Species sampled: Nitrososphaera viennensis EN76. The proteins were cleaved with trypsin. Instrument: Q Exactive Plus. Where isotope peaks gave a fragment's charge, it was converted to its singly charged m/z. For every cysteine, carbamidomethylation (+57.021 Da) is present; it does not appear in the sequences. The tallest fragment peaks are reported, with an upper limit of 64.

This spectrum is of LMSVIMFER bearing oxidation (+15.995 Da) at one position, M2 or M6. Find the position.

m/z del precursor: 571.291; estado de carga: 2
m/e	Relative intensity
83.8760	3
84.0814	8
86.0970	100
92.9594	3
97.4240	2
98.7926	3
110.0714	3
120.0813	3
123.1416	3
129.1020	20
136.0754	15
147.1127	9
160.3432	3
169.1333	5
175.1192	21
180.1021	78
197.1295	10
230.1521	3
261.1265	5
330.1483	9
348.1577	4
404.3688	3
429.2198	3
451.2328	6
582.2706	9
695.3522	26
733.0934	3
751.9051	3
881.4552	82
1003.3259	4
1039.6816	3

Agreement with y4 at 582.2706, y5 at 695.3522 and y7 at 881.4552 is found for M2 but not for M6. Localized to M2: LM[Oxidation]SVIMFER.

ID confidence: 0.99
Matched peaks: immonium L/I at 86.0970, immonium F at 120.0813, y1 at 175.1192, b2-CH4SO at 197.1295, b2 at 261.1265, b3-H2O at 330.1483, b3 at 348.1577, b4-H2O at 429.2198, y3 at 451.2328, y4 at 582.2706, y5 at 695.3522, y7 at 881.4552